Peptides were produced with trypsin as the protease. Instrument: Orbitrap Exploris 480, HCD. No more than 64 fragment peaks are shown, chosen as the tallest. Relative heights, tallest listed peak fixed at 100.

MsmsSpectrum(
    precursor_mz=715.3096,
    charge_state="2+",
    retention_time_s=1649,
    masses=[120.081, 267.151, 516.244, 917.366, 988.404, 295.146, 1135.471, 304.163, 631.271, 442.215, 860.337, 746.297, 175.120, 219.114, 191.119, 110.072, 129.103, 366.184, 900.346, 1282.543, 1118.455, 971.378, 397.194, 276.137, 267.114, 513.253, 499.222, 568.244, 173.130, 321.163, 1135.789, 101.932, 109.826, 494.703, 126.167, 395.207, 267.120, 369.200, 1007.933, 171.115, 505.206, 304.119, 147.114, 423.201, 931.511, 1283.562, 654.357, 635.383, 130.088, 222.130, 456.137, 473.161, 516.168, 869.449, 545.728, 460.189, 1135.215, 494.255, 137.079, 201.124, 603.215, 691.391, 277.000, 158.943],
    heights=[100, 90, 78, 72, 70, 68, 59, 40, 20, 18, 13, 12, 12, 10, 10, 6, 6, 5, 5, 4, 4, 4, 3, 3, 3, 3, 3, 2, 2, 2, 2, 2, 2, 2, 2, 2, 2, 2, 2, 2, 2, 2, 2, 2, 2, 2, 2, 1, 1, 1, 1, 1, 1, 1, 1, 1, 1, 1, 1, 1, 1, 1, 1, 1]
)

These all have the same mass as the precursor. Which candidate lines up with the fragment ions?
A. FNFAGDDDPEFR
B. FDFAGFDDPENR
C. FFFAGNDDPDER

C, i.e. FFFAGNDDPDER. b and y ions matched in the spectrum: 2 for A, 2 for B and 15 for C.

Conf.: very high
Peak annotations:
Imm-F	120.08
y1	175.12
int. FA-28	191.12
int. FA	219.11
a2	267.15
int. FAG	276.14
b2	295.15
y2	304.16
int. FFA	366.18
b3	442.22
y9(2+)	494.70
y4-17	499.22
b4	513.25
y4	516.24
y10(2+)	568.24
y5	631.27
y6	746.30
y7	860.34
y8-17	900.35
y8	917.37
y9-17	971.38
y9	988.40
y10-17	1118.46
y10	1135.47
y11	1282.54